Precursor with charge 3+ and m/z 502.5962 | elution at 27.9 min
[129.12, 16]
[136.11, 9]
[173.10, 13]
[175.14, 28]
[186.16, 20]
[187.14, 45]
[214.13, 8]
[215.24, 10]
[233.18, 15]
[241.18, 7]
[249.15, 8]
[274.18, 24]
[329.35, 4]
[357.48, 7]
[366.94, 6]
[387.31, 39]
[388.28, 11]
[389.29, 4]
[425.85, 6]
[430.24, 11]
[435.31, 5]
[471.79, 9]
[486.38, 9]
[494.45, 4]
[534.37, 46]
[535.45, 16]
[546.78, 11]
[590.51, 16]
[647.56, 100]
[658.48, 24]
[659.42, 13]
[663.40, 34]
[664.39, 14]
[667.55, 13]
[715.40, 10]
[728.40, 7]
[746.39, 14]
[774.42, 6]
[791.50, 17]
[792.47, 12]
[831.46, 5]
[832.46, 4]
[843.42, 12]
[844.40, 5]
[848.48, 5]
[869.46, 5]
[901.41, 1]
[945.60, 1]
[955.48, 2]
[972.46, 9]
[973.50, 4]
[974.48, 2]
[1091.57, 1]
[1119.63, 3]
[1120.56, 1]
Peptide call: GDTRVEGQEFIVR [99%]
Formula: C64H104N20O22
Calculated mass: 1504.7634 Da
Precursor error: +2.2 ppm
Matched intensity: 48%
Bonds covered: 8 of 12
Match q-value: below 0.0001
Protein match: Unconventional myosin-X (Myo10, F8VQB6)
Protein positions: 1388-1400
Taxon: Mus musculus
Measured neutral mass: 1504.767 Da
Order not fixed by the main ion series: G1-D2, T3-R4, V5-E6, I11-V12
Peak labels: b2 at 173.10 | y1 at 175.14 | y2 or b3 at 274.18 | y3 at 387.31 | y3 isotope at 388.28 | b4 at 430.24 | y4 at 534.37 | y4 isotope at 535.45 | b6 or y11-18^2 at 658.48 | y5 at 663.40 | y5 isotope at 664.39 | y11^2 at 667.55 | b7 at 715.40 | y6-17 at 774.42 | y6 at 791.50 | y7-17 at 831.46 | b8 at 843.42 | b8 isotope at 844.40 | y7 at 848.48 | b9-17 at 955.48 | b9 at 972.46 | b9 isotope at 973.50 | b10 at 1119.63 | b10 isotope at 1120.56

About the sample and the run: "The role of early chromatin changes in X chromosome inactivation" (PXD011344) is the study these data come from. Origin (species): Mus musculus. The sample: strain: TX1072 female embryonic stem cell line or derived clone; material: embryonic stem cell nuclear extract; extract: anti-FLAG immunoprecipitation, on-bead digest. Protein digestion was performed with trypsin. The measurements used Orbitrap Fusion as the mass spectrometer and HCD for fragmentation. Expect fragment mass errors of up to 0.5 m/z.